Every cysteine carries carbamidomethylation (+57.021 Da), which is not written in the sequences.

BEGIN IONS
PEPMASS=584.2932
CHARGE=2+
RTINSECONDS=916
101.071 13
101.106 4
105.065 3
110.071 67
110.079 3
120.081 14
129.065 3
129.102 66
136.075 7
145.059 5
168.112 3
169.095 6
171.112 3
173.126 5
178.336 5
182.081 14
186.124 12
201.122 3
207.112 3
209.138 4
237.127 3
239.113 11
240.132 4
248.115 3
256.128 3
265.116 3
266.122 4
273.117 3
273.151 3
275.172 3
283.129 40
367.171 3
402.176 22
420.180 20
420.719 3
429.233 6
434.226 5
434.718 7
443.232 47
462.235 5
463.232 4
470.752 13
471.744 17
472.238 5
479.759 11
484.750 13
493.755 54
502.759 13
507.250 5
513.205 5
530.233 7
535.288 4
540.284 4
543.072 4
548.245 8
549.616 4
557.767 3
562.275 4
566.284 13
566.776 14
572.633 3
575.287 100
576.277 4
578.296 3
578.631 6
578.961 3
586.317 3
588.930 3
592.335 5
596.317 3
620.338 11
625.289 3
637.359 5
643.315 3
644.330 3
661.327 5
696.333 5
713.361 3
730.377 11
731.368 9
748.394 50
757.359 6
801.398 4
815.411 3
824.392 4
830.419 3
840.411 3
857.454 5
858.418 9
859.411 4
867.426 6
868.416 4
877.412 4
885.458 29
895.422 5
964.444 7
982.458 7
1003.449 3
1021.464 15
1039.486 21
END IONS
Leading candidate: KGSFSIQHTY
Probability: 99%
Alternative assignments: n/a
Error: -0.2 ppm
Explained intensity: 67%
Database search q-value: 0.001
Protein match: Semenogelin-2 (SEMG2, Q02383)
Location: 60-69
Protein's organism: Homo sapiens
Neutral mass: 1166.572 Da
Specificity: one end was not made by the enzyme
Peak identities: immonium Q (101.07), a1 (101.11), immonium H (110.07), immonium F (120.08), immonium Y (136.08), internal-GS (145.06), b2-H2O (168.11), b2-NH3 (169.10), internal-SI-CO (173.13), y1 (182.08), b2 (186.12), internal-SI (201.12), internal-HT (239.11), b3-NH3 (256.13), y2-H2O (265.12), internal-QH (266.12), b3 (273.15), y2 (283.13), internal-QHT (367.17), y3-H2O (402.18), y3 (420.18), b8-H2O^2 (434.23), b8-NH3^2 (434.72), b8^2 (443.23), b9-H2O^2 (484.75), b9^2 (493.76), b5 (507.25), y4-H2O (530.23), y4 (548.25), p-H2O^2 (575.29), b6 (620.34), y5-H2O (643.32), y5 (661.33), b7-H2O (730.38), b7-NH3 (731.37), b7 (748.39), a8 (857.45), b8-NH3 (868.42), y7-H2O (877.41), b8 (885.46), y7 (895.42), y8-H2O (964.44), y8 (982.46), y9-H2O (1021.46), y9 (1039.49)

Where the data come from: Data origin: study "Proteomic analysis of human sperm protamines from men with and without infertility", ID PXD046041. Organism(s): Homo sapiens. Conditions of this sample: material: sperm; extract: acid-extracted protamines, gel bands of protamine 1 and 2. The sample was digested using chymotrypsin. Which instrument? Orbitrap Fusion Lumos.